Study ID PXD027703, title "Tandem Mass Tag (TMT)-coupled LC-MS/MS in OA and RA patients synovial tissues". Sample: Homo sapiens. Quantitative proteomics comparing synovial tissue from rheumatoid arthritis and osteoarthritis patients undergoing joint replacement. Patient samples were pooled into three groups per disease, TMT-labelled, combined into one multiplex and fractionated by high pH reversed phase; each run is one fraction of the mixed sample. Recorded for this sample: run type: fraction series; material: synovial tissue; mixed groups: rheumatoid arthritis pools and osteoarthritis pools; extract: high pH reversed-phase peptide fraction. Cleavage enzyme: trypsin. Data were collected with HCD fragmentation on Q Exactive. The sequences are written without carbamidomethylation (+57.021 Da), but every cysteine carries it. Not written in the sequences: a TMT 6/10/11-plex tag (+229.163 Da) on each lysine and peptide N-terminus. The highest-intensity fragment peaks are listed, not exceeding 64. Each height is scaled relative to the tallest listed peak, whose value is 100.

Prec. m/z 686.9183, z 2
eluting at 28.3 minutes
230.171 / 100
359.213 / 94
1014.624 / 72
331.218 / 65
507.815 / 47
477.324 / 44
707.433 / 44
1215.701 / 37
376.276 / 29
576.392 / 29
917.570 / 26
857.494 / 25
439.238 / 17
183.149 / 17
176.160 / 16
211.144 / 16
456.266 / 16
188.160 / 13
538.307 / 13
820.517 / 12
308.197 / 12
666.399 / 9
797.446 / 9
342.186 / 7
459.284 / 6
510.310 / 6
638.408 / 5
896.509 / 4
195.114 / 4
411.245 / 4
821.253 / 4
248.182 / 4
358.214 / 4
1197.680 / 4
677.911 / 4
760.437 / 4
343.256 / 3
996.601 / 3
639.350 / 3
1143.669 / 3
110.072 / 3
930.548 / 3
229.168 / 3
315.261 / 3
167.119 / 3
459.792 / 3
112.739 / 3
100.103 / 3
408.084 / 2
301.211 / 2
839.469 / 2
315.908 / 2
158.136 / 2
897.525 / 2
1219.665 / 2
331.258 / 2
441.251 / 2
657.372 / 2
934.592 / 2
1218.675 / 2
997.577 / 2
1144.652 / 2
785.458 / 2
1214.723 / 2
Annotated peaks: y1 +K 376.276, y2 +T 477.324, y3 +V 576.392, y4 +M 707.433, y5 +I 820.517, y6 +P 917.570, y6++ 459.284, y7 +P 1014.624, y7++ 507.815, b1 +E 359.213, b2 +P 456.266, b4 +PI 666.399, b5 +M 797.446, b6 +V 896.509, a1 331.218, a4 638.408, parent-H2O++ 677.911, PP-CO internal 167.119, PI-CO internal 183.149, PP internal 195.114, PI internal 211.144, PPI internal 308.197, PIM internal 342.186, PPIM internal 439.238, PIMV internal 441.251, PPIMV internal 538.307, PPIMVT internal 639.350, whole tag 230.171
Peptide call: EPPIMVTK
Assignment confidence: firm, 99%
Formula: C57[13C]8H111N11[15N]2O16S
Intensity explained: 80%
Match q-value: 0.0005
Source protein: Myosin-binding protein C, slow-type (MYBPC1, Q00872)
Species: Homo sapiens